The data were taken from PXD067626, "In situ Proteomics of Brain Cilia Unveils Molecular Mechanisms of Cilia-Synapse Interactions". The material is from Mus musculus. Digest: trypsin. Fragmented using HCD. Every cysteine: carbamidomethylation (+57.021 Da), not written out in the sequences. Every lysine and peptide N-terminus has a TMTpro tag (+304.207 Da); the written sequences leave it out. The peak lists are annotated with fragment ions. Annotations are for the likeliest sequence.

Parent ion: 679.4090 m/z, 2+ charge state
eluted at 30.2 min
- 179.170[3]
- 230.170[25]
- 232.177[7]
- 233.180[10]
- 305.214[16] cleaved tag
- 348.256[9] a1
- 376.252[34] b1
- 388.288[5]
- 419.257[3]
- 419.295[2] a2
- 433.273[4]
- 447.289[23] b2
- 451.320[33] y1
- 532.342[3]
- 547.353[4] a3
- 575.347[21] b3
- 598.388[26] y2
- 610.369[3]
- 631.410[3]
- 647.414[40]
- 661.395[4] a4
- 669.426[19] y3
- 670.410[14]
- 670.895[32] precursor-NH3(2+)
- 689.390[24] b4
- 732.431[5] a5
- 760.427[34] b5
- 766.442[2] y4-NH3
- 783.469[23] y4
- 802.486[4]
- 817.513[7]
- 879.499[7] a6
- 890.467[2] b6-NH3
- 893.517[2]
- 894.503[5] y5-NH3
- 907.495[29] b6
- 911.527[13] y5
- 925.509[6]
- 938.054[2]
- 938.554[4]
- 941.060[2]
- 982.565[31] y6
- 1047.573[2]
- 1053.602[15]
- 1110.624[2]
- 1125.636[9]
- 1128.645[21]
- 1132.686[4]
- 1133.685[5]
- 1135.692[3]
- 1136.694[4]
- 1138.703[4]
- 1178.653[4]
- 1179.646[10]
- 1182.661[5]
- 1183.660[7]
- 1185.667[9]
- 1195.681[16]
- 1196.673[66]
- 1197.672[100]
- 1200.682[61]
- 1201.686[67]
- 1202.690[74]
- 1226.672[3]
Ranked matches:
1. AAQNAFK (99%)
Modified residues: only the fixed ones
Formula: C49[13C]14H102N12[15N]4O16
Theoretical neutral mass: 1356.8011 Da
Precursor mass error: +1.7 ppm
Share of listed intensity explained: 38%
Protein: Secretory carrier-associated membrane protein 1 (Scamp1, Q8K021)
Species: Mus musculus
Observed mass: 1356.803 Da
Cleavage: one end was not made by the enzyme